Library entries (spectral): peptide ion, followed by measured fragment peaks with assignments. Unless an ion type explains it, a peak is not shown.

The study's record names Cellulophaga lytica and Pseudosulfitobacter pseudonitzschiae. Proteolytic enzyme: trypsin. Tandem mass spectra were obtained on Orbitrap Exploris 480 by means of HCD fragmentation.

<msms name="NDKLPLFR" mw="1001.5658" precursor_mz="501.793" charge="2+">
<mass>120.0807 175.1191 202.0828 230.0776 244.1298 340.1599 341.1458 357.2146 358.1714 387.2553 444.7654 453.2428 454.2300 471.2559 493.2789 515.2977 532.3244 645.4084</mass>
<relInt>43 62 42 50 53 29 82 26 59 55 47 76 56 149 84 40 999 415</relInt>
<ion>"Imm-F" "y1" "a2" "b2" "internal DK" "b3-H2O" "b3-NH3" "internal DKL" "b3" "y6++" "y7++" "b4-H2O" "b4-NH3" "b4" "prec-NH3++" "y4-NH3" "y4" "y5"</ion>
</msms>
Probability: 0.99

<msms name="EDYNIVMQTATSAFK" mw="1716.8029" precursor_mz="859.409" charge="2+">
<mass>129.1023 136.0756 227.0669 245.0769 278.1135 294.1818 390.1299 391.1952 393.1406 408.1396 452.2513 504.1723 505.1551 522.1832 553.2987 607.2734 617.2568 618.2430 624.3372 635.2676 725.3831 734.3310 836.4200 853.4421 984.4822 1065.5371 1083.5507 1196.6333 1310.6736</mass>
<relInt>102 274 50 141 216 71 77 59 56 96 105 165 82 260 117 90 173 81 112 214 216 58 82 240 784 52 999 179 107</relInt>
<ion>"y1-H2O" "Imm-Y" "b2-H2O" "b2" "internal YN" "y2" "b3-H2O" "internal YNI" "internal DYN" "b3" "y4" "b4-H2O" "b4-NH3" "b4" "y5" "a5" "b5-H2O" "b5-NH3" "y6" "b5" "y7" "b6" "y8-NH3" "y8" "y9" "y10-H2O" "y10" "y11" "y12"</ion>
</msms>
Probability: 0.99